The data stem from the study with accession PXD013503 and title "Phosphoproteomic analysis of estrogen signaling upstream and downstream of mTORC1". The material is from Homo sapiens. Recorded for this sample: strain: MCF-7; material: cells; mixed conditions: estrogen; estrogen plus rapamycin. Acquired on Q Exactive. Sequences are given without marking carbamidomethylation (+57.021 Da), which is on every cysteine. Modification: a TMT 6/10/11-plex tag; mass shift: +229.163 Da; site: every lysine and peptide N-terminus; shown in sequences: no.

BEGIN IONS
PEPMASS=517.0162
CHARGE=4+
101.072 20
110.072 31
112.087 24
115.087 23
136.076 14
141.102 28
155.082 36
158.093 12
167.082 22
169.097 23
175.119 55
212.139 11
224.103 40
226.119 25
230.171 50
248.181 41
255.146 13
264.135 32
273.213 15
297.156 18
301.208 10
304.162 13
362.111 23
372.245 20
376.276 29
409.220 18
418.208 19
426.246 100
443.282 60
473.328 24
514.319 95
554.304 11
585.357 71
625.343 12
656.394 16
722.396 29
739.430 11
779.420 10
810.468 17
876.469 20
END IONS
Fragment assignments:
y1	175.119
y4	426.246
y5	554.304
y6	625.343
y7	722.396
y8	779.420
y9	876.469
b1	301.208
b2	372.245
b3	443.282
b4	514.319
b5	585.357
b6	656.394
y1-NH3	158.093
y2-NH3	255.146
y4-NH3	409.220
b7-H2O	739.430
b8-H2O	810.468
a1	273.213
int AP-CO	141.102
int PG	155.082
int AP	169.097
int QP	226.119
int PAQ	297.156
int PPS[Phospho]	362.111
imm Q	101.072
imm R-NH3	112.087
cleaved tag	230.171
Top candidate: AAAAAATAPPS[Phospho]PGPAQPGPR 0.75; or AAAAAAT[Phospho]APPSPGPAQPGPR 0.25
The doubt is over which residue is modified.